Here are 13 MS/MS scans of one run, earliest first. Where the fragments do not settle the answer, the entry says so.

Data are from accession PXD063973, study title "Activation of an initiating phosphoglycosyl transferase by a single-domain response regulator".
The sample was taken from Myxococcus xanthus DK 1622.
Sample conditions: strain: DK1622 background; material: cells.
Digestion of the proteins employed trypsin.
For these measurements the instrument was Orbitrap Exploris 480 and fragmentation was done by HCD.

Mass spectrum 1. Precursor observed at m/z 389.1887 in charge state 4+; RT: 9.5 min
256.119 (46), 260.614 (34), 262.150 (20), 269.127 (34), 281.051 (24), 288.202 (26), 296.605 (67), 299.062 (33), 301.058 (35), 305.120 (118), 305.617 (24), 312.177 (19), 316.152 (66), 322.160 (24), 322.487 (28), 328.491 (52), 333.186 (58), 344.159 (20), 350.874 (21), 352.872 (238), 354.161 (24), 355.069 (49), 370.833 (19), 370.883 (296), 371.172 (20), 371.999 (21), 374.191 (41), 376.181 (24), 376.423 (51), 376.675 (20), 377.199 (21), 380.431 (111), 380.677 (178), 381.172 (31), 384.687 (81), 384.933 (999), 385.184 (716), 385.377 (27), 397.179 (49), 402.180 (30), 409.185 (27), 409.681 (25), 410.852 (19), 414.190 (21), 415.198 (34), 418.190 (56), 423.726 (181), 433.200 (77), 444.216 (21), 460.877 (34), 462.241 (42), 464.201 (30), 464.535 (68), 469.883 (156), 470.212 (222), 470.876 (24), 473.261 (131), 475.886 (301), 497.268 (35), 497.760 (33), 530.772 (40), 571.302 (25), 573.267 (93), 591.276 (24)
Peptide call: KQAQDVVREEASR with a calcium ion in place of two protons (+37.947 Da) (unlocalised) - fairly confident, 90%
Species: Myxococcus xanthus
Assignments: 262.150 [y2] | 296.605 [b5-NH3++] | 305.120 [b5++] | 333.186 [y3] | 374.191 [y6++] | 384.687 [p-H2O++++] | 384.933 [p-NH3++++] | 385.184 [p-NH3++++ 13C] | 423.726 [y7++] | 433.200 [y11+++] | 444.216 [y4-H2O] | 473.261 [y8++] | 475.886 [y12+++] | 573.267 [y5-H2O] | 591.276 [y5]

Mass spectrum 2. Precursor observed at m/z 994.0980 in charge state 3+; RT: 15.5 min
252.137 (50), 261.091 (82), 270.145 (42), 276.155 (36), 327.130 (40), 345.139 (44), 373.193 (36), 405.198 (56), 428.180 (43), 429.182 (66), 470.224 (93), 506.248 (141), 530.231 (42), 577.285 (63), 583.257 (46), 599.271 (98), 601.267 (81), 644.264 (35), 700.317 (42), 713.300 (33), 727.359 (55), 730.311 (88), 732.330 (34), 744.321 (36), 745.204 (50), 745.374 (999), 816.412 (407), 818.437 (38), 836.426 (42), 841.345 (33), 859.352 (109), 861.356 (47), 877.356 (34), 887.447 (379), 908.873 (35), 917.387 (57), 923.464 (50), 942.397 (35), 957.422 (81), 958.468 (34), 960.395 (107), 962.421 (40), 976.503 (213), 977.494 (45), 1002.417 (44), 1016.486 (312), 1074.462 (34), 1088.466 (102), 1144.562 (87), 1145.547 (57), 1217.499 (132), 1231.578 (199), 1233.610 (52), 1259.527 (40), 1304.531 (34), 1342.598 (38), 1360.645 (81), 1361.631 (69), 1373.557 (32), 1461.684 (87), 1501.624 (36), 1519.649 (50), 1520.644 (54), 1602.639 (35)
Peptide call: MEPATAEETGAESSGATESQEAAPAATEEK - confident, 99%
Monoisotopic mass: 2979.2775 Da
Error: -1.8 ppm
Species: Myxococcus xanthus
Order not shown by the fragments: M1-E2, P3-A4, G10-A11, S14-A16, P24-A25, E29-K30
Assignments: 252.137 [int. PAT-H2O] | 261.091 [b2] | 270.145 [int. PAT] | 276.155 [y2] | 327.130 [int. ESQ-H2O] | 345.139 [int. ESQ] | 373.193 [y7++] | 405.198 [y3] | 429.182 [b4] | 470.224 [int. PATAE] | 506.248 [y4] | 530.231 [b5] | 577.285 [y5] | 583.257 [b6-H2O] | 599.271 [int. PATAEE] | 601.267 [b6] | 727.359 [y7-H2O] | 730.311 [b7] | 745.374 [y7] | 816.412 [y8] | 841.345 [b8-H2O] | 859.352 [b8] | 887.447 [y9] | 942.397 [b9-H2O] | 960.395 [b9] | 1016.486 [y10] | 1088.466 [b11] | 1144.562 [y11] | 1217.499 [b12] | 1231.578 [y12] | 1304.531 [b13] | 1342.598 [y13-H2O] | 1360.645 [y13] | 1373.557 [b14-H2O] | 1461.684 [y14] | 1501.624 [b16-H2O] | 1519.649 [b16] | 1520.644 [b16 13C] | 1602.639 [b17-H2O]

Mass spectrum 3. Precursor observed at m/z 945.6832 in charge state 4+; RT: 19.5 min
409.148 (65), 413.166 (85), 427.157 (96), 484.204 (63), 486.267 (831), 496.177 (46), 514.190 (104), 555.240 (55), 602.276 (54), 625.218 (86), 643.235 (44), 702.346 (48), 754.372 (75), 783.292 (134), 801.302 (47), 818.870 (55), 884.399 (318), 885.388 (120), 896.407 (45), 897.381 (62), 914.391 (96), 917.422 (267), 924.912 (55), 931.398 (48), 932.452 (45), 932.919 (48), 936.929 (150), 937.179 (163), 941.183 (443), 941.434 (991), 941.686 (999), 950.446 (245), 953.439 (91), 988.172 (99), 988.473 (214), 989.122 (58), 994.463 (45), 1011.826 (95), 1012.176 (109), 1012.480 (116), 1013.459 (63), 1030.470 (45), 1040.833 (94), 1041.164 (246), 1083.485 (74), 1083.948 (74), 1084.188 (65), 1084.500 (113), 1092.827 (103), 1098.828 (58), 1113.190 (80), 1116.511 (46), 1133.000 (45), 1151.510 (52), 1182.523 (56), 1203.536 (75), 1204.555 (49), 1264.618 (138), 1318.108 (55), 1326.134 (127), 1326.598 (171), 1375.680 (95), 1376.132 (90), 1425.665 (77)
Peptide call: QGGSNSESAIVVGTSEGNRTPN[Deamidated]GGFTASYGGHTDPGNAK - fairly confident, 85%
Monoisotopic mass: 3778.7055 Da
Error: -0.5 ppm
Species: Myxococcus xanthus
Order not shown by the fragments: Q1-E7, A9-I10, G13-T20, P21-N22, G23-A27, G31-H32, T33-D34, P35-K39
Assignments: 427.157 [b5-NH3] | 486.267 [y5] | 514.190 [b6-NH3] | 602.276 [y12++] | 643.235 [b7-NH3] | 702.346 [y7] | 801.302 [b9-NH3] | 818.870 [y17++] | 884.399 [y27+++] | 896.407 [y9] | 914.391 [b10-NH3] | 917.422 [y28+++] | 924.912 [y19++] | 931.398 [b10] | 941.183 [p-H2O++++] | 941.434 [p-NH3++++] | 941.686 [p-NH3++++ 13C] | 950.446 [y29+++] | 953.439 [y10] | 1011.826 [y31+++] | 1012.480 [b11-H2O] | 1013.459 [b11-NH3] | 1030.470 [b11] | 1040.833 [y32+++] | 1041.164 [y32+++ 13C] | 1098.828 [b34+++] | 1116.511 [y11] | 1203.536 [y12]

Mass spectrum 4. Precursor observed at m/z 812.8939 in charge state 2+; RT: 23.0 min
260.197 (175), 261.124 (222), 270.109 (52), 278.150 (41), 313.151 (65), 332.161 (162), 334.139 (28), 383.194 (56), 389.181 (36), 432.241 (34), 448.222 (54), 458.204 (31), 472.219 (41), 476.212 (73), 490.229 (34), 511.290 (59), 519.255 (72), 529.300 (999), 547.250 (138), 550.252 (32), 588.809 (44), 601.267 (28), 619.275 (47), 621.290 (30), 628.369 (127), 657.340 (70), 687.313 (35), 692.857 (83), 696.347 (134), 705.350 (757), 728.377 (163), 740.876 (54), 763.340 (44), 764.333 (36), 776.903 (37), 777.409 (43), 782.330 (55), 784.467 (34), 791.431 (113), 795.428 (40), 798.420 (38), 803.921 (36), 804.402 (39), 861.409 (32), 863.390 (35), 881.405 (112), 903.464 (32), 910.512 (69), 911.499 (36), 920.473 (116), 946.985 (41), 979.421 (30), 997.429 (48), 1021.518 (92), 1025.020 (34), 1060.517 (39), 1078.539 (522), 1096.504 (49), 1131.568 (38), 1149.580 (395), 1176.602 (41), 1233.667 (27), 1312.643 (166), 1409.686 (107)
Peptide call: SGAPYAGTEYVPGDLK - confident, 99%
Monoisotopic mass: 1623.7781 Da
Error: -3.0 ppm
Species: Myxococcus xanthus
Order not shown by the fragments: S1-G2, G13-D14, L15-K16
Assignments: 260.197 [y2] | 261.124 [int. PY] | 270.109 [int. PGD] | 313.151 [b4] | 332.161 [int. APY] | 383.194 [int. PGDL] | 389.181 [int. GAPY] | 432.241 [y4] | 448.222 [a5] | 458.204 [b5-H2O] | 476.212 [b5] | 490.229 [int. PYAGT] | 511.290 [y5-H2O] | 519.255 [a6] | 529.300 [y5] | 547.250 [b6] | 619.275 [int. PYAGTE] | 628.369 [y6] | 687.313 [b8-H2O] | 696.347 [y13-H2O++] | 705.350 [y13++] | 740.876 [y14++] | 791.431 [y7] | 920.473 [y8] | 979.421 [b10-H2O] | 997.429 [b10] | 1021.518 [y9] | 1060.517 [y10-H2O] | 1078.539 [y10] | 1096.504 [b11] | 1131.568 [y11-H2O] | 1149.580 [y11] | 1312.643 [y12] | 1409.686 [y13]

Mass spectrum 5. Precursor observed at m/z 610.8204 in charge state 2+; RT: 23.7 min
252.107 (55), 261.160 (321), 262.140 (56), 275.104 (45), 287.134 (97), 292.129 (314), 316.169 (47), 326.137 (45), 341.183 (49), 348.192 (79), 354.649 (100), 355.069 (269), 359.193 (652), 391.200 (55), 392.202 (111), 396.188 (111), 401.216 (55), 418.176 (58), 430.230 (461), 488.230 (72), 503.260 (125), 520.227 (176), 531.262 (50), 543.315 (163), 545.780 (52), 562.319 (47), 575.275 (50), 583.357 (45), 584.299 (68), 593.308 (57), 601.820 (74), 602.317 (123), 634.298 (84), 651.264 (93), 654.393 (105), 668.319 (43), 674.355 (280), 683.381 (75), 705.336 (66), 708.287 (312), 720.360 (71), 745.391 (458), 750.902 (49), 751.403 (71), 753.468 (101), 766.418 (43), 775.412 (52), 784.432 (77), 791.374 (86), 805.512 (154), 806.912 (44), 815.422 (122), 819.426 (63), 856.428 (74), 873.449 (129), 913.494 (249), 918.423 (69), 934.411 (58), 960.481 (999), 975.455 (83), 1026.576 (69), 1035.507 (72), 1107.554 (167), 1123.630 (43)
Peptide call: LFSQAMIAPDK - confident, 99%
Monoisotopic mass: 1219.6271 Da
Error: -0.7 ppm
Species: Myxococcus xanthus
Order not shown by the fragments: D10-K11
Assignments: 261.160 [b2] | 262.140 [y2] | 287.134 [int. SQA] | 316.169 [int. AMI] | 341.183 [y3-H2O] | 348.192 [b3] | 359.193 [y3] | 418.176 [int. SQAM] | 430.230 [y4] | 543.315 [y5] | 601.820 [p-H2O++] | 674.355 [y6] | 745.391 [y7] | 856.428 [y8-NH3] | 873.449 [y8] | 960.481 [y9] | 1107.554 [y10]

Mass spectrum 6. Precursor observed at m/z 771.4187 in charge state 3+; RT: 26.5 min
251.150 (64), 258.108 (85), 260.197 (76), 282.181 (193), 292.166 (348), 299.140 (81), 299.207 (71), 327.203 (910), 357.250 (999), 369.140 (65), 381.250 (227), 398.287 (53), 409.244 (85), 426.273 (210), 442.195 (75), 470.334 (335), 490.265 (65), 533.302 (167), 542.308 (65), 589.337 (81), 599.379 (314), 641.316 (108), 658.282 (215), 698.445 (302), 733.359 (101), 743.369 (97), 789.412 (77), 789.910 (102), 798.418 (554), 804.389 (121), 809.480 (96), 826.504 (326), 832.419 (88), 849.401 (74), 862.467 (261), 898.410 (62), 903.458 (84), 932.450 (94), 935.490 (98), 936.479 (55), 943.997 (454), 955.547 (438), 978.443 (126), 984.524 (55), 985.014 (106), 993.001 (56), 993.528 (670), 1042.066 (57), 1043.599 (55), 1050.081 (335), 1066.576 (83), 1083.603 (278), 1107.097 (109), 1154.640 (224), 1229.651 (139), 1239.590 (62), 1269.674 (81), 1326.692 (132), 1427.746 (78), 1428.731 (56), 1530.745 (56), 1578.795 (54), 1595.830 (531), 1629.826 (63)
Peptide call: VNIVYKPATGN[Deamidated]AQEQVELPLK - confident, 99%
Monoisotopic mass: 2311.2424 Da
Error: -3.5 ppm
Species: Myxococcus xanthus
Order not shown by the fragments: P7-A8, L20-K21
Assignments: 258.108 [int. QE] | 260.197 [y2] | 292.166 [int. YK] | 299.207 [a3] | 327.203 [b3] | 357.250 [y3] | 409.244 [b4-NH3] | 426.273 [b4] | 442.195 [int. PATGN[Deamidated]] | 470.334 [y4] | 490.265 [int. NIVY] | 533.302 [y9-H2O++] | 542.308 [y9++] | 589.337 [b5] | 599.379 [y5] | 698.445 [y6] | 789.412 [y15-H2O++] | 789.910 [y15-NH3++] | 798.418 [y15++] | 809.480 [y7-NH3] | 826.504 [y7] | 862.467 [y16++] | 935.490 [y17-NH3++] | 943.997 [y17++] | 955.547 [y8] | 984.524 [y18-H2O++] | 985.014 [y18-NH3++] | 993.528 [y18++] | 1043.599 [b10] | 1050.081 [y19++] | 1066.576 [y9-NH3] | 1083.603 [y9] | 1107.097 [y20++] | 1154.640 [y10] | 1229.651 [b12] | 1269.674 [y11] | 1326.692 [y12] | 1427.746 [y13] | 1578.795 [y15-NH3] | 1595.830 [y15]

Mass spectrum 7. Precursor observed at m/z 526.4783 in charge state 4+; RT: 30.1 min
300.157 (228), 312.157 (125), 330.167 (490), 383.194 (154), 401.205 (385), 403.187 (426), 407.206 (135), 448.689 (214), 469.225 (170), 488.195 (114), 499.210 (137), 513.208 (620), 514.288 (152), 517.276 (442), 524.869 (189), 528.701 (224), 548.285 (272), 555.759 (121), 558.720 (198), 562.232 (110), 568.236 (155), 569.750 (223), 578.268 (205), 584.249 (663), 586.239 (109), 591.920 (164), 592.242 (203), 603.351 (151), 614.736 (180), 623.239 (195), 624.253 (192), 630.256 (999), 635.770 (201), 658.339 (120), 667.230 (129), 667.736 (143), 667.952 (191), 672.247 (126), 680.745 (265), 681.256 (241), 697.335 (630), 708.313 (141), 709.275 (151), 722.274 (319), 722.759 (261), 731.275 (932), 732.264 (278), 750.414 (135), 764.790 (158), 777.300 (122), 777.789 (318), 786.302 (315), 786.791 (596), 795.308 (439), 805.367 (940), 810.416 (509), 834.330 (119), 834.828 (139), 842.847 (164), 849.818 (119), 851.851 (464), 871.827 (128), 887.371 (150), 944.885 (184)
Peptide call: TLDALQTDELC[Carbamidomethyl]PC[Carbamidomethyl]NWTK + a potassium ion in place of a proton (+37.956 Da) (site open) - fairly confident, 90%
Species: Myxococcus xanthus
Assignments: 300.157 [int. LDA] | 312.157 [b3-H2O] | 330.167 [b3] | 383.194 [b4-H2O] | 401.205 [b4] | 403.187 [y6++] | 514.288 [b5] | 548.285 [y4] | 614.736 [y9-NH3++] | 623.239 [y9++] | 672.247 [y10-NH3++] | 708.313 [y5] | 722.274 [y11-H2O++] | 722.759 [y11-NH3++] | 731.275 [y11++] | 786.302 [y12-H2O++] | 786.791 [y12-NH3++] | 795.308 [y12++] | 805.367 [y6] | 842.847 [y13-H2O++] | 851.851 [y13++] | 887.371 [y14++] | 944.885 [y15++]

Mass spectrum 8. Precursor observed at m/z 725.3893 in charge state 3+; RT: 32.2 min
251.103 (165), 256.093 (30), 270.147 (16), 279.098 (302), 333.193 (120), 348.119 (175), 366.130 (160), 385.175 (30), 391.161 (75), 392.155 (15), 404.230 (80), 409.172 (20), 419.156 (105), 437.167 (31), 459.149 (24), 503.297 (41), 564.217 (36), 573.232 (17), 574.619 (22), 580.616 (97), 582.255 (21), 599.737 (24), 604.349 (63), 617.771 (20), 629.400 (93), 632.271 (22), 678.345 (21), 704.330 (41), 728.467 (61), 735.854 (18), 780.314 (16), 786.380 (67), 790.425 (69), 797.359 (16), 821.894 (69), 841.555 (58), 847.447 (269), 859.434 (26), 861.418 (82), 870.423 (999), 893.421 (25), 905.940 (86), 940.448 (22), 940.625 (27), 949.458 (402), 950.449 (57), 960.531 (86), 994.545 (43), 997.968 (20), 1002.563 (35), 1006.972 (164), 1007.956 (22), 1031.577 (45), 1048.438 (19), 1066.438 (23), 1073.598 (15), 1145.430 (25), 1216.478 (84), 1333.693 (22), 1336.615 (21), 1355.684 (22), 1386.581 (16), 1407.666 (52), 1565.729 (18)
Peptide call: SITSC[Carbamidomethyl]TNTSNPAVLVGAGILAK - tentative, 60%
Assignments: 629.400 [y7] | 632.271 [b6-H2O] | 728.467 [y8] | 841.555 [y9] | 940.625 [y10] | 1048.438 [b10-H2O] | 1066.438 [b10]

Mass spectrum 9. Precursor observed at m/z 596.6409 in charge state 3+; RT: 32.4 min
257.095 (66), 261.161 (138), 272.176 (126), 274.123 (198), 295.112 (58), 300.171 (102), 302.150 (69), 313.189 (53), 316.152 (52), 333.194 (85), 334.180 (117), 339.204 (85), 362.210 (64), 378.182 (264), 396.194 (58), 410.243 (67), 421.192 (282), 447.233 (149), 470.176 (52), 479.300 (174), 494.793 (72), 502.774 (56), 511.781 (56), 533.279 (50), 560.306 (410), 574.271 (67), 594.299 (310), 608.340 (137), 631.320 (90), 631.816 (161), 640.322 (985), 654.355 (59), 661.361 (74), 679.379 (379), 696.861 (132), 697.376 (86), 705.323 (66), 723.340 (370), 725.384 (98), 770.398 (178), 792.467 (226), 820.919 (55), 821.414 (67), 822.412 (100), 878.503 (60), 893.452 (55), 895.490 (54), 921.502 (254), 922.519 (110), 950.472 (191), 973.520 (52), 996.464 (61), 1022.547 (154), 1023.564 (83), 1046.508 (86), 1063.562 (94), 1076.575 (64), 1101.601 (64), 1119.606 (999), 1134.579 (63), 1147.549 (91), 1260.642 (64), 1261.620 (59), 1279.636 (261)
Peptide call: FTFIC[Carbamidomethyl]PTEIAEFGKK - confident, 99%
Monoisotopic mass: 1786.8964 Da
Error: +2.5 ppm
Species: Myxococcus xanthus
Order not shown by the fragments: F12-K14
Assignments: 261.161 [int. FI] | 274.123 [int. IC[Carbamidomethyl]] | 333.194 [int. FGK] | 362.210 [int. TFI] | 378.182 [b3-H2O] | 396.194 [b3] | 421.192 [int. FIC[Carbamidomethyl]] | 479.300 [y4] | 502.774 [y9-H2O++] | 511.781 [y9++] | 560.306 [y10++] | 608.340 [y5] | 631.320 [y11-H2O++] | 631.816 [y11-NH3++] | 640.322 [y11++] | 661.361 [y6-H2O] | 679.379 [y6] | 696.861 [y12++] | 770.398 [y13++] | 792.467 [y7] | 820.919 [y14++] | 821.414 [b14++] | 921.502 [y8] | 996.464 [b8] | 1022.547 [y9] | 1101.601 [y10-H2O] | 1119.606 [y10] | 1261.620 [y11-H2O] | 1279.636 [y11]

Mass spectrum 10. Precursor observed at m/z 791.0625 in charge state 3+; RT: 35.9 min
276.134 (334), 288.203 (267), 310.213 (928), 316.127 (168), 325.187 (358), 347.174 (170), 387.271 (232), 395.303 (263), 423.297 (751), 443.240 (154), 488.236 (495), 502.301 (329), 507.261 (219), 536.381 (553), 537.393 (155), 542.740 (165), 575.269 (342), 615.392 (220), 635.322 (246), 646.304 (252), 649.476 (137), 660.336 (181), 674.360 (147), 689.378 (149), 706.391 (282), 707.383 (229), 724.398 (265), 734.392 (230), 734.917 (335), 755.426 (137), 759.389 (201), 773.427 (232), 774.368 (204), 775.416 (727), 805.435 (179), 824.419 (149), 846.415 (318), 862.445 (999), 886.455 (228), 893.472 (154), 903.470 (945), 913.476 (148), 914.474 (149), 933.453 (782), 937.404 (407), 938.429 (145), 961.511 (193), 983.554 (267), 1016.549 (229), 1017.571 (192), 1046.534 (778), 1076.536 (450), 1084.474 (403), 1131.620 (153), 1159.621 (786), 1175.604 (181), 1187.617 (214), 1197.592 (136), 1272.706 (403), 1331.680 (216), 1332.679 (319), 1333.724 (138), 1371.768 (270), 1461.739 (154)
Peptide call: QAPLNSIWEGSGNIQC[Carbamidomethyl]LDVLR at M+1 - tentative, 40%; else QAPLNSIWEGSGN[Deamidated]IQC[Carbamidomethyl]LDVLR - doubtful, 10%; else QAPLN[Deamidated]SIWEGSGNIQC[Carbamidomethyl]LDVLR - doubtful, 5%
Assignments, taking the likeliest candidate: 288.203 [y2] | 316.127 [int. GSGN] | 325.187 [int. PLN] | 387.271 [y3] | 443.240 [y7-H2O++] | 502.301 [y4] | 507.261 [b5-NH3] | 615.392 [y5] | 706.391 [b7-H2O] | 707.383 [b7-NH3] | 724.398 [b7] | 775.416 [y6] | 886.455 [y7-NH3] | 903.470 [y7] | 1016.549 [y8] | 1187.617 [y10] | 1331.680 [y12] | 1332.679 [y12 13C]

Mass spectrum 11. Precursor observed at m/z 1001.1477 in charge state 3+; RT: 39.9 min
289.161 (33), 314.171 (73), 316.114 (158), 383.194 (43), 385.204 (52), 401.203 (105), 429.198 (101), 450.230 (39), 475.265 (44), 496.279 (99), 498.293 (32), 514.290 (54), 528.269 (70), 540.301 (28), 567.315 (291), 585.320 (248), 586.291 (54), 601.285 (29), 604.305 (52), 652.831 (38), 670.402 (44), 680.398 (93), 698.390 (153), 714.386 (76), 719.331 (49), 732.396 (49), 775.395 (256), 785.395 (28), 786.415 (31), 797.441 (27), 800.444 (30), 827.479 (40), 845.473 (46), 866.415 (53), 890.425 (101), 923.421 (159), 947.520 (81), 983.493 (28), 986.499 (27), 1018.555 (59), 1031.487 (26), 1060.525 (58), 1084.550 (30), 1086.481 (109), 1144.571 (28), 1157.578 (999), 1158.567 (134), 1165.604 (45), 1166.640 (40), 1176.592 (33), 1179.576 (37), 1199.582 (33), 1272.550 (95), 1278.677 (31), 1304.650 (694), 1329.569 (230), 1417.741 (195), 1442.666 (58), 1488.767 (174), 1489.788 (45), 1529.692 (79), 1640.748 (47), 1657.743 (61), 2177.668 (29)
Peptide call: DAEIVGIVFDGNIQSLGGEYGFDESVNR at M+1 - confident, 98%
Monoisotopic mass: 2999.4149 Da
Species: Myxococcus xanthus
Order not shown by the fragments: D1-E3, G6-V8, F9-I13, G18-E19, G21-F22, S25-V26, N27-R28
Assignments: 289.161 [y2] | 314.171 [int. AEI] | 316.114 [b3] | 401.203 [a4] | 429.198 [b4] | 475.265 [y4] | 528.269 [b5] | 586.291 [y5-H2O] | 604.305 [y5] | 719.331 [y6] | 797.441 [b8] | 923.421 [y8] | 1086.481 [y9] | 1199.582 [y22-H2O++] | 1272.550 [y11] | 1329.569 [y12] | 1442.666 [y13] | 1529.692 [y14] | 1657.743 [y15]

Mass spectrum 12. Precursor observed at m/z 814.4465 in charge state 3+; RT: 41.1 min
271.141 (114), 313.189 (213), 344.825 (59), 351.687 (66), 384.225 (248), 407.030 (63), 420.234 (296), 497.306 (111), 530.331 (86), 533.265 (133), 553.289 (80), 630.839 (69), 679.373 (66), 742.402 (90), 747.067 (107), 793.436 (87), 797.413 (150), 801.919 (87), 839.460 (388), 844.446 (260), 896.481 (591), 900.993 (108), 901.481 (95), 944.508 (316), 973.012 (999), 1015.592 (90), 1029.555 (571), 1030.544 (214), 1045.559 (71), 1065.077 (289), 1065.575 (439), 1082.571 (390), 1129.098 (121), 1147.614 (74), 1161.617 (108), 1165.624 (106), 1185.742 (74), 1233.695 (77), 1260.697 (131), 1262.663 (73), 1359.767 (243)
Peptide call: no peptide assigned

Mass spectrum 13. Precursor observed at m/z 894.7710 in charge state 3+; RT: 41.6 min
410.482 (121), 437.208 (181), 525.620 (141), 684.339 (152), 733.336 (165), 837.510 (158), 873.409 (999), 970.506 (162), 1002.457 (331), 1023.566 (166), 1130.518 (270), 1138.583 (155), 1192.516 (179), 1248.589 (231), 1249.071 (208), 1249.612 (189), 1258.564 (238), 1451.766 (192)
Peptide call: DWPTALALAQAWVQQEPESEQAGR at M+1 - fairly confident, 90%
Monoisotopic mass: 2680.2881 Da
Species: Myxococcus xanthus
Order not shown by the fragments: D1-L6, A7-A11, W12-V13, P17-R24
Assignments: 437.208 [y8++] | 684.339 [b6] | 873.409 [y8] | 1002.457 [y9] | 1130.518 [y10] | 1138.583 [b11] | 1258.564 [y11]